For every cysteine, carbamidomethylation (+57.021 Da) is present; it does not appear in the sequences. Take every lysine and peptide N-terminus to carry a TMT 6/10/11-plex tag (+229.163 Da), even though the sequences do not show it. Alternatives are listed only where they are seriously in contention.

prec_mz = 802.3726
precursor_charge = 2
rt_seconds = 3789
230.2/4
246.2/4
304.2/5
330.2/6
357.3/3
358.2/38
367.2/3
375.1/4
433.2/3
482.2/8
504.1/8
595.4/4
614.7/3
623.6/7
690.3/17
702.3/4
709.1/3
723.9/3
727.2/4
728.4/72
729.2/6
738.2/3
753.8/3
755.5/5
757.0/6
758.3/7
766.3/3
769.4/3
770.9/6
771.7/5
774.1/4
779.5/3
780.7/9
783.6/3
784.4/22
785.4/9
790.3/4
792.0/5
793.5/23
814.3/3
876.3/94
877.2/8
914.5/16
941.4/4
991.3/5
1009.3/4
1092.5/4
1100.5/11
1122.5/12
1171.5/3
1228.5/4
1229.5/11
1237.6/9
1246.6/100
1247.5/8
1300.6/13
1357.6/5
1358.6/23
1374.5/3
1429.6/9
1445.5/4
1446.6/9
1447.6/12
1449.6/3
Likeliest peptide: QPGTDGEGEEEAR
Confidence: secure, 99%
Next best: none found
Molecular formula: C61[13C]4H103N18[15N]O28 | Precursor mass error: -1.1 ppm | Matched intensity: 66% | Bond coverage: 9 of 12 | Measured neutral mass: 1602.731 Da
Peaks accounted for: 246.2 is y2; 375.1 is y3; 504.1 is y4; 690.3 is y6; 876.3 is y8; 991.3 is y9; 1092.5 is y10; 1246.6 is y12; 358.2 is b1; 728.4 is b5; 914.5 is b7; 1100.5 is b9; 1229.5 is b10; 1358.6 is b11; 1429.6 is b12; 1228.5 is y12-18; 595.4 is b4-18; 330.2 is a1; 793.5 is prec-18^2; 877.2 is y8+i; 1247.5 is y12+i

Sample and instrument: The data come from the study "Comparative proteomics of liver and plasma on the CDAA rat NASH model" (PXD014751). Biological source: Rattus norvegicus. The sample: strain: Han Wistar (RjHan:WI); time: 12 weeks on diet; diet: CDAA and CSAA animals mixed in one TMT plex. Digestion of the proteins employed trypsin. These are CID spectra acquired on Orbitrap Fusion Lumos. Fragment masses are of low resolution, good to about 0.5 m/z.